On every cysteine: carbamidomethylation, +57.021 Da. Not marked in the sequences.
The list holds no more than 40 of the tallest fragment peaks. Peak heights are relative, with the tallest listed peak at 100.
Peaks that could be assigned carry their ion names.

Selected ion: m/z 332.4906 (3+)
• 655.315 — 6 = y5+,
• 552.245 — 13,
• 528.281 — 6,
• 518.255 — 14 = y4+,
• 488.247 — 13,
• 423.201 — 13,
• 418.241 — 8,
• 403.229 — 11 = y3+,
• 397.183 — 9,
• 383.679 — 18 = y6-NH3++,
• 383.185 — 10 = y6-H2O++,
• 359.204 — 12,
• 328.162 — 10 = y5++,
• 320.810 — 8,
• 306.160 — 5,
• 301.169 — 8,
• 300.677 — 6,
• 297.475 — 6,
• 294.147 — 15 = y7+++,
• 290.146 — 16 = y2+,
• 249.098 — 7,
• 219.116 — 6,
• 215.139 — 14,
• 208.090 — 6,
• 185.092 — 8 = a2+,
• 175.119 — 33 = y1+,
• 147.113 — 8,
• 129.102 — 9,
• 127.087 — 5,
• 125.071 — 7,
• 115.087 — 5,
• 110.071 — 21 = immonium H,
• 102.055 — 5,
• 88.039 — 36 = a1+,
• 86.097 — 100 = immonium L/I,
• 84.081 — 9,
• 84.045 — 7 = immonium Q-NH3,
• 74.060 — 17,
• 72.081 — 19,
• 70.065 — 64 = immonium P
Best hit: DPQHDLDR 0.99
Chemical formula: C40H62N14O16 | Calculated monoisotopic mass: 994.4468 Da | Precursor error: +3.2 ppm | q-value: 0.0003 | Protein match: Cytochrome b-c1 complex subunit Rieske, mitochondrial (Uqcrfs1, Q9CR68) | Residues: 197-204 | Species: Mus musculus | Precursor neutral mass: 994.450 Da

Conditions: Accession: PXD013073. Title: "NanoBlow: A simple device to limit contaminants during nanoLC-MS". Derived from Mus musculus. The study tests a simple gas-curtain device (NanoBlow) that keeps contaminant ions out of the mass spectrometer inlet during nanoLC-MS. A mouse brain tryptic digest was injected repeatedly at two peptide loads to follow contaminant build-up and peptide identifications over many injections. Recorded for this sample: material: brain tryptic digest; dose: 500 ng peptide injected. The protease used was trypsin. The spectra come from Q Exactive, and fragmentation was by HCD.